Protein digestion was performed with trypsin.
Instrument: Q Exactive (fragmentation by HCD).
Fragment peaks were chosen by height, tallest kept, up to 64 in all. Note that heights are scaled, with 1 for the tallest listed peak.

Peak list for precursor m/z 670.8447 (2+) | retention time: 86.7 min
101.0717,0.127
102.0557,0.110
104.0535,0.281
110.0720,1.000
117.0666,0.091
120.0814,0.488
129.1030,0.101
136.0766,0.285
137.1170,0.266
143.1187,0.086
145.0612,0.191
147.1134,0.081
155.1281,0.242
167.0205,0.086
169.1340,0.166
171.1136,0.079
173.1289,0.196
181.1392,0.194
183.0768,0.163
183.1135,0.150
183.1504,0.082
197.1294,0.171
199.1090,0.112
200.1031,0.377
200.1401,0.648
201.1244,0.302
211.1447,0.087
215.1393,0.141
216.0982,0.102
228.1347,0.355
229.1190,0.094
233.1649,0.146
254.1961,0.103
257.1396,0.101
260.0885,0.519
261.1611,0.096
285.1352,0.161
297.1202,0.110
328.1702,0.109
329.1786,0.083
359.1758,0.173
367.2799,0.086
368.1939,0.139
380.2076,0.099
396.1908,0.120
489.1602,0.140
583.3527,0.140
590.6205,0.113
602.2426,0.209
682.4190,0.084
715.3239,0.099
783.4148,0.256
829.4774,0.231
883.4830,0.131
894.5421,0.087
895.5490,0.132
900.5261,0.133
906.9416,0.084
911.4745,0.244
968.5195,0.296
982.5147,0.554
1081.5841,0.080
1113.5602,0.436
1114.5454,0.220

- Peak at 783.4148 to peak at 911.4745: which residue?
  Between the peaks lies a gap of 128.0597, matching glutamine (Q), for which the residue mass is 128.0586.

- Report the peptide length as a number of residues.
  Residue count: 11.

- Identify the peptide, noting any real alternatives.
    NLMAQLQETMR[Label:13C(6)] [firm]

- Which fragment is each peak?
  101.0717  imm Q
102.0557  imm E
104.0535  imm M
181.1392  y1
200.1401  a2
228.1347  b2
359.1758  b3
783.4148  y6
911.4745  y7
982.5147  y8
1113.5602  y9